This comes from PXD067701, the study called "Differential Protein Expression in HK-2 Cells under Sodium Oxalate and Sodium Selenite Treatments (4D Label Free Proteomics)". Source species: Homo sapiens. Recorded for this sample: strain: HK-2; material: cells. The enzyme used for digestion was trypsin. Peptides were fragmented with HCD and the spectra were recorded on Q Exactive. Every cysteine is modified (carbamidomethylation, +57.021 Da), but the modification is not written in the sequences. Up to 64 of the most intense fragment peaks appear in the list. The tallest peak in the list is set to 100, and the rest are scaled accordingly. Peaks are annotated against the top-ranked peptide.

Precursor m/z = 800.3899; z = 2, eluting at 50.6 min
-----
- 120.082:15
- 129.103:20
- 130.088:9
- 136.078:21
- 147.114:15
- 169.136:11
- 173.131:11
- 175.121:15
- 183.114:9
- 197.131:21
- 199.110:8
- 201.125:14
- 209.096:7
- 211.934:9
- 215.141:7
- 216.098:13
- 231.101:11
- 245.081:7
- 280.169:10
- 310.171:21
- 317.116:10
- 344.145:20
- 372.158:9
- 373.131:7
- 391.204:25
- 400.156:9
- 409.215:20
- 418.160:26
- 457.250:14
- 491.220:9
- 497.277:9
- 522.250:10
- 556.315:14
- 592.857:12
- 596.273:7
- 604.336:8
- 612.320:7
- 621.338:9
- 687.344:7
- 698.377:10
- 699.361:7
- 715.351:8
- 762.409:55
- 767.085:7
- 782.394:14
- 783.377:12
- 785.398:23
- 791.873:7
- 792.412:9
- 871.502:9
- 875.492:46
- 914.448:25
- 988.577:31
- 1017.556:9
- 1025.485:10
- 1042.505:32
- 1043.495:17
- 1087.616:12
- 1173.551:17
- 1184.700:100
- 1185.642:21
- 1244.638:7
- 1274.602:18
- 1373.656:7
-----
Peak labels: y1 (175.121) | y6 (698.377) | y7 (785.398) | y8 (914.448) | y9 (1042.505) | y10 (1173.551) | y11 (1274.602) | y12 (1373.656) | y12 2+ (687.344) | y9-NH3 (1025.485) | b2-H2O (209.096) | b4-H2O (409.215) | a2 (199.110) | parent-NH3 2+ (791.873) | Imm-F (120.082)
Top hit: EPVTMQESGTFAFR
Conf.: confident, 99%
Competing matches: -
Elemental formula: C70H106N18O23S
Calculated mass: 1598.7399 Da
Precursor mass error: +15.8 ppm
Matched intensity: 22%
Bond coverage: 8 of 13
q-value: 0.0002
From protein: Plexin-B2 (PLXNB2, O15031)
Location: 711-724
Organism: Homo sapiens
Precursor neutral mass: 1598.765 Da
Peptide ends: one end was not made by the enzyme
Stretches of unproven order: E1-P2, G9-F13